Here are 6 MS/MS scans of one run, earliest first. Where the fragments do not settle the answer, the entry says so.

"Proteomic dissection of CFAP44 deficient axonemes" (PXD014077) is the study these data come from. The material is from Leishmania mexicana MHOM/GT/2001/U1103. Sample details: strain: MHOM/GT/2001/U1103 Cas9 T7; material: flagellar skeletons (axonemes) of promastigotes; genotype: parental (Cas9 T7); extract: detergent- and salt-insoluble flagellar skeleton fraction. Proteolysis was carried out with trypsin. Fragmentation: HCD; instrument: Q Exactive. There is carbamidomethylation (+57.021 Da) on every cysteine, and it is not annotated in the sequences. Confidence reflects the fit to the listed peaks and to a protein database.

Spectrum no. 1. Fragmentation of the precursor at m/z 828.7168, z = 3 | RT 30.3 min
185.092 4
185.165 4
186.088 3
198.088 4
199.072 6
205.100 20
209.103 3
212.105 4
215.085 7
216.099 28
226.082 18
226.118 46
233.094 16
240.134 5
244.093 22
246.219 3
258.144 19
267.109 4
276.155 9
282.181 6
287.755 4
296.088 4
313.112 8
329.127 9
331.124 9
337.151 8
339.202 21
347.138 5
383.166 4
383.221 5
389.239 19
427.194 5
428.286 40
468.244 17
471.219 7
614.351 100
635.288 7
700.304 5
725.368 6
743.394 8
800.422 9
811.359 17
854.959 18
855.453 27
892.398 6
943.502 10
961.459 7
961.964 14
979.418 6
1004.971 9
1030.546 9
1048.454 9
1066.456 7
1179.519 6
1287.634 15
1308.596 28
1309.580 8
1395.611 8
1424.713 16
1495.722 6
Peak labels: 276.155 y2 +EK | 389.239 y3 +L | 614.351 y5 +PQ | 743.394 y6 +E | 943.502 y8 +SL | 1030.546 y9 +S | 1287.634 y11 +EQ | 1424.713 y12 +H | 1495.722 y13 +A | 961.459 y17(2+) | 1004.971 y18(2+) +S | 233.094 b2 +MT | 347.138 b3 +N | 1048.454 b19(2+) | 258.144 y2-H2O | 215.085 b2-H2O | 329.127 b3-H2O | 205.100 a2 | 313.112 internal NES-H2O | 331.124 internal NES | 339.202 internal PQL | 427.194 internal PSNQ | 468.244 internal LEPQ | 635.288 internal PSNQAH | 961.964 y17(2+) 13C
Candidate: MTNESPSNQAHEQSSLEPQLEK [very high]
Theoretical neutral mass: 2483.1234 Da
Mass error: +2.1 ppm

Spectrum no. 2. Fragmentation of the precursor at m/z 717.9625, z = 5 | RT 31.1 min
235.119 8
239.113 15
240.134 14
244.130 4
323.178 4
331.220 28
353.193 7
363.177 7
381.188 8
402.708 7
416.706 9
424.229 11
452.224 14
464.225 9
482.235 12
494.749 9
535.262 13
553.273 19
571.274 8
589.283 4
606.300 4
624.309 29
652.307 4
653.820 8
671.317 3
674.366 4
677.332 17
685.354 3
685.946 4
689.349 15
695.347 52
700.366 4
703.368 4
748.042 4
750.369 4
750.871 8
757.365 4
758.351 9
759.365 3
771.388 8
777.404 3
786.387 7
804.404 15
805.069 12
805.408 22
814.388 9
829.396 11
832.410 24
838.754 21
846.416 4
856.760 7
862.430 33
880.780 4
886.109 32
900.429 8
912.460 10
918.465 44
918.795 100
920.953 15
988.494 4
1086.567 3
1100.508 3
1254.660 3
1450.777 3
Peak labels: 331.220 y2 +RR | 846.416 y8 | 988.494 y10 +AA | 494.749 y10(2+) | 652.307 y12(2+) +WE | 750.369 y14(2+) +PV | 771.388 y23(3+) | 805.069 y24(3+) +T | 838.754 y25(3+) +T | 862.430 y26(3+) +A | 886.109 y27(3+) +A | 918.465 y28(3+) +P | 689.349 y35(5+) | 244.130 b3 +AAT | 381.188 b4 +H | 482.235 b5 +T | 553.273 b6 +A | 624.309 b7 +A | 695.347 b8 +A | 832.410 b9 +H | 416.706 b9(2+) | 671.317 y6-NH3 | 757.365 y7-H2O | 758.351 y7-NH3 | 829.396 y8-NH3 | 900.429 y9-NH3 | 1100.508 y11-NH3 | 363.177 b4-H2O | 464.225 b5-H2O | 535.262 b6-H2O | 606.300 b7-H2O | 677.332 b8-H2O | 814.388 b9-H2O | 786.387 b18-H2O(2+) | 353.193 a4 | 235.119 internal HP | 239.113 internal TH | 240.134 internal PAA | 750.871 y14(2+) 13C | 805.408 y24(3+) 13C | 918.795 y28(3+) 13C
Candidate: AATHTAAAHPAATTASSARPATAPVWEAAASGNADRR with an M+1 precursor [high]
Theoretical neutral mass: 3583.7629 Da

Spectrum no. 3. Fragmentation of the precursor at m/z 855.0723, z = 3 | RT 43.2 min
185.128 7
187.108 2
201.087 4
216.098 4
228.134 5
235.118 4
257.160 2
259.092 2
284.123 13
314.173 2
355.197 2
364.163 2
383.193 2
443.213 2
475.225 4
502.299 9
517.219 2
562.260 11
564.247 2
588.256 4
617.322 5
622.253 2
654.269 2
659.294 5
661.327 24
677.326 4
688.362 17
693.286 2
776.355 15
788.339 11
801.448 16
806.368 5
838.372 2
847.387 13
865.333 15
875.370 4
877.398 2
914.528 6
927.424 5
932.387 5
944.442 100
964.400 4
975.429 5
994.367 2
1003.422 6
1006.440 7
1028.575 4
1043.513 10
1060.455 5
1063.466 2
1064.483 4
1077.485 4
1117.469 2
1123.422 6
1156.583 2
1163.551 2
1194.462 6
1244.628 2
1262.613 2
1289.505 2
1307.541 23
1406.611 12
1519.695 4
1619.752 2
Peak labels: 475.225 y4 | 562.260 y5 +S | 661.327 y6 +V | 776.355 y7 +D | 847.387 y8 +A | 944.442 y9 +P | 1043.513 y10 +V | 1156.583 y11 +L | 185.128 b2 +LA | 314.173 b3 +E | 443.213 b4 +E | 677.326 b6 +PH | 806.368 b7 +E | 877.398 b8 +A | 1006.440 b9 +E | 1063.466 b10 +G | 1307.541 b12 +ED | 654.269 b12(2+) | 1406.611 b13 +V | 1519.695 b14 +L | 927.424 y9-NH3 | 187.108 internal VS | 201.087 internal AE | 235.118 internal PH | 259.092 internal EE | 284.123 internal PAD | 364.163 internal EPH | 383.193 internal VPAD
Candidate: LAEEPHEAEGEDVLVPADVSGQDR with an M+1 precursor [very high]
Theoretical neutral mass: 2561.1882 Da

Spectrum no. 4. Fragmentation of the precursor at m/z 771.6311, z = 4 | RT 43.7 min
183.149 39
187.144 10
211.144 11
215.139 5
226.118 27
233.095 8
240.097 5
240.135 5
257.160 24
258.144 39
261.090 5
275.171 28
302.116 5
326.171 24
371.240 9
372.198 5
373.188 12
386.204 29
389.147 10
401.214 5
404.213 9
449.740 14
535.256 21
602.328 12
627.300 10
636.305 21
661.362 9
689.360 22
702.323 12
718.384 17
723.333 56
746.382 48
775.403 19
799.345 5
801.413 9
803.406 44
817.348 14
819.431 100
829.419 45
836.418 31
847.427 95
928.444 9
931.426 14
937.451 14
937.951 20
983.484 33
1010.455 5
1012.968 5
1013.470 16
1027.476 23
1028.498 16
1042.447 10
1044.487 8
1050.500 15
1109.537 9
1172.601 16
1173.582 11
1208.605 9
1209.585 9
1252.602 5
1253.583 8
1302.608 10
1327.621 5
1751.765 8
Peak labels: 275.171 y2 +QK | 404.213 y3 +E | 535.256 y4 +M | 636.305 y5 +T | 723.333 y6 +S | 836.418 y7 +L | 983.484 y8 +F | 1208.605 y10 +PQ | 1012.968 y17(2+) | 1327.621 y24(2+) | 215.139 b2 +TL | 371.240 b3 +R | 602.328 b6 +GSS | 689.360 b7 +S | 746.382 b8 +G | 847.427 b9 +T | 1172.601 b12 +PLD | 937.451 b18(2+) | 257.160 y2-H2O | 258.144 y2-NH3 | 386.204 y3-H2O | 1109.537 y19-NH3(2+) | 829.419 b9-H2O | 928.444 b18-H2O(2+) | 187.144 a2 | 661.362 a7 | 718.384 a8 | 819.431 a9 | 183.149 internal PL-CO | 211.144 internal PL | 226.118 internal PQ | 233.095 internal TM | 261.090 internal ME | 326.171 internal PLD | 372.198 internal RTN | 373.188 internal PQF | 389.147 internal MEQ | 937.951 b18(2+) 13C | 1013.470 y17(2+) 13C
Candidate: TLRGSSSGTPLDTNDRTNPQFLSTMEQK with an M+2 precursor [moderate] or TLRGSSSGTPLDTNDRTN(deam)PQFLSTMEQK with an M+1 precursor [very low] or TLRGSSSGTPLDTN(deam)DRTNPQFLSTMEQK with an M+1 precursor [very low] or TLRGSSSGTPLDTNDRTNPQ(deam)FLSTMEQK with an M+1 precursor [very low]
A deamidated peptide is hard to tell from a heavier isotope of the unmodified one.

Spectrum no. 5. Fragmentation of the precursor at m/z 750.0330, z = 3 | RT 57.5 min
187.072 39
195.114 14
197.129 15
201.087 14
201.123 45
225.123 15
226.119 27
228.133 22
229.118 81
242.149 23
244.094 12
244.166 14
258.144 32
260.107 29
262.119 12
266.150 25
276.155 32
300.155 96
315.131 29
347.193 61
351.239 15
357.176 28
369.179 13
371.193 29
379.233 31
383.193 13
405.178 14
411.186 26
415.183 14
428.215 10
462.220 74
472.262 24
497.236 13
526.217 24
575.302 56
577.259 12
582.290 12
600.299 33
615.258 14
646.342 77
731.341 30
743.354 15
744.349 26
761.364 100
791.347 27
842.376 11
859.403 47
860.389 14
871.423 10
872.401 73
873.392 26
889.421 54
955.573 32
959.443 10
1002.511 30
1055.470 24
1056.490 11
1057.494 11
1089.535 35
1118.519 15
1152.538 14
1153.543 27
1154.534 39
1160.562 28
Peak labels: 276.155 y2 +EK | 347.193 y3 +A | 462.220 y4 +D | 575.302 y5 +L | 646.342 y6 +A | 761.364 y7 +D | 889.421 y8 +Q | 1002.511 y9 +L | 1089.535 y10 +S | 1160.562 y11 +A | 228.133 b2 +LN | 600.299 b5 +KDE | 731.341 b6 +M | 859.403 b7 +Q | 258.144 y2-H2O | 743.354 y7-H2O | 744.349 y7-NH3 | 871.423 y8-H2O | 872.401 y8-NH3 | 582.290 b5-H2O | 842.376 b7-NH3 | 187.072 internal DA | 201.087 internal AE | 201.123 internal SL | 229.118 internal LD | 242.149 internal QL | 244.094 internal QD | 260.107 internal MQ | 300.155 internal LDA | 315.131 internal QDA | 357.176 internal QLD | 371.193 internal ALDA | 415.183 internal DALD | 428.215 internal QLDA
Candidate: LNKDEMQLDASLQDALDAEK with an M+1 precursor [very high]
Theoretical neutral mass: 2246.0736 Da

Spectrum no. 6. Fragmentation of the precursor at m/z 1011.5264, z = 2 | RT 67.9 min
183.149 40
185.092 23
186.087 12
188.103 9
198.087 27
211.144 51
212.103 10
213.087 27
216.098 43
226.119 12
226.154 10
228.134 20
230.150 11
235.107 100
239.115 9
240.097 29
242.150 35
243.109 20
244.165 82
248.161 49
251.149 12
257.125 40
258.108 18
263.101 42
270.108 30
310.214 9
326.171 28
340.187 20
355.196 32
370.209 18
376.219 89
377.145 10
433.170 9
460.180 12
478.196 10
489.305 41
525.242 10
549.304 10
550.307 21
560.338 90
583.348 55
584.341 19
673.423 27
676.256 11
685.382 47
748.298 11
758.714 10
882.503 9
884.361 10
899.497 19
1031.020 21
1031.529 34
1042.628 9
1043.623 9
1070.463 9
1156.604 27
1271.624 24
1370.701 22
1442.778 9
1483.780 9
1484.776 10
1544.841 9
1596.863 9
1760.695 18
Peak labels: 248.161 y2 +TK | 376.219 y4 +GA | 489.305 y5 +L | 560.338 y6 +A | 673.423 y7 +I | 1042.628 y10 +QQL | 263.101 b2 +DF | 377.145 b3 +N | 478.196 b4 +T | 230.150 y2-H2O | 460.180 b4-H2O | 676.256 b6-H2O | 235.107 a2 | 242.150 internal ALG | 370.209 internal QQL | 1043.623 y10 13C
Candidate: DFNTTDANVQQLIALGATK with an M+2 precursor [high] or DFNTTDAN(deam)VQQLIALGATK with an M+1 precursor [very low]
A deamidated peptide is hard to tell from a heavier isotope of the unmodified one.
Theoretical neutral mass: 2019.0273 Da